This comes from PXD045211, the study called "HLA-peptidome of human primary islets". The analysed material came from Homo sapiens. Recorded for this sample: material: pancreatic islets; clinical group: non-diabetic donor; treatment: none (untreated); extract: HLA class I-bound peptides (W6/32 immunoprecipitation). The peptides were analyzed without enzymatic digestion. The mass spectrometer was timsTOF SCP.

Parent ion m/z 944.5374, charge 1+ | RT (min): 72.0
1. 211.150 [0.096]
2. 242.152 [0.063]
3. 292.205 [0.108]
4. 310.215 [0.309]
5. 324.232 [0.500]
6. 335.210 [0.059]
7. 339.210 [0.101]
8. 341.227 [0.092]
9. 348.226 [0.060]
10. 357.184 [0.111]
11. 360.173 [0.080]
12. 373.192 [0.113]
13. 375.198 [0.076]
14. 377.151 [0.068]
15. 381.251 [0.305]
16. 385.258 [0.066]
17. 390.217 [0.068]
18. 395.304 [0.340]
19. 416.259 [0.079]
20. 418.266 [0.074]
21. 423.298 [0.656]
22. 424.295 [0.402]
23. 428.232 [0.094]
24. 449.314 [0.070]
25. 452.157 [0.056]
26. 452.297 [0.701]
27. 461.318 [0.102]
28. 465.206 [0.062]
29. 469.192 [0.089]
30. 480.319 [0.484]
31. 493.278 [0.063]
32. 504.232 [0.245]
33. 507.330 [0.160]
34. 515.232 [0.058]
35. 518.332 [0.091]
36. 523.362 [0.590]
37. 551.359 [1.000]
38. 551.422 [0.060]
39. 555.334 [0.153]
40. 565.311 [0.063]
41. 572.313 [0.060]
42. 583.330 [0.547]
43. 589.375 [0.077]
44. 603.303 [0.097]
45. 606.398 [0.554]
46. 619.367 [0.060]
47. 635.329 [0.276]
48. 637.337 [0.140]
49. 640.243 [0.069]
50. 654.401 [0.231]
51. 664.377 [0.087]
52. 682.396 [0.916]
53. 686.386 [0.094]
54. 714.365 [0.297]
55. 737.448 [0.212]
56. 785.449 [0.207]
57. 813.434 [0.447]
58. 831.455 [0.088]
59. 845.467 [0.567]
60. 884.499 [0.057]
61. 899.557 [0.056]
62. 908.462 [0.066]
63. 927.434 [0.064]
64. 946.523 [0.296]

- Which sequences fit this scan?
  VPLLGAMML, firm, 99%

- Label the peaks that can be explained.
  b6 at 551.359, b7 at 682.396, b4 at 423.298, a6 at 523.362, y8 at 845.467, int PLLGAM at 583.330, int PLL at 324.232, b5 at 480.319, b8 at 813.434, b4 isotope at 424.295, a4 at 395.304, b3 at 310.215, int PLLG at 381.251, y6 at 635.329, a7 at 654.401, a8 at 785.449, int LGAM at 373.192, b7-H2O at 664.377, int LGA at 242.152